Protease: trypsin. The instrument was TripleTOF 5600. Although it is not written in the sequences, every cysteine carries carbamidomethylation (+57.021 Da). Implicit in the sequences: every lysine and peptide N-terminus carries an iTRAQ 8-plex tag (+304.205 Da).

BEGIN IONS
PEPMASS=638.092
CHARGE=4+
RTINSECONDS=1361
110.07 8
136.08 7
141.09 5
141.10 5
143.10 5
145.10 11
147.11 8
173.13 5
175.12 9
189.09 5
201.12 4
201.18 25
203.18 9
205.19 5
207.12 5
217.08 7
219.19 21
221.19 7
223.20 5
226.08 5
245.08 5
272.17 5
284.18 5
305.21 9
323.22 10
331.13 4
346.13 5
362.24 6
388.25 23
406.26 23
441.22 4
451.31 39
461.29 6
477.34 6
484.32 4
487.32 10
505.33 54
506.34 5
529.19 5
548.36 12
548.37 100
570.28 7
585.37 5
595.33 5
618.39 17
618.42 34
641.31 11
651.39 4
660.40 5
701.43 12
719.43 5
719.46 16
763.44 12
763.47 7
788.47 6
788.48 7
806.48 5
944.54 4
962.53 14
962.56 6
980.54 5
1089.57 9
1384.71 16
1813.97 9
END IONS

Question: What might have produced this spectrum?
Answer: TVLTSSSLTDENSFSQPK
Probability: 99%

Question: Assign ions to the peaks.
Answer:
y2	548.37
b2	505.33
y1	451.31
b3	618.42
b1	406.26
b4	719.46
b2-H2O	487.32
y4	763.47
b5-H2O	788.48
TD internal	217.08
b7-H2O	962.56
a2	477.34
TS internal	189.09
DE internal	245.08
b5	806.48
b7	980.54
SL internal	201.12

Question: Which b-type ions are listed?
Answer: b1, b2, b3, b4, b5 and b7.

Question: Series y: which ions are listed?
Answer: y1, y2 and y4.

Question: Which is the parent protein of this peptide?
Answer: non-reducing end alpha-L-arabinofuranosidase (Ahy_A06g028806, A0A445CRN7), residues 606 to 623; the same sequence is also encoded elsewhere (other genes: 1).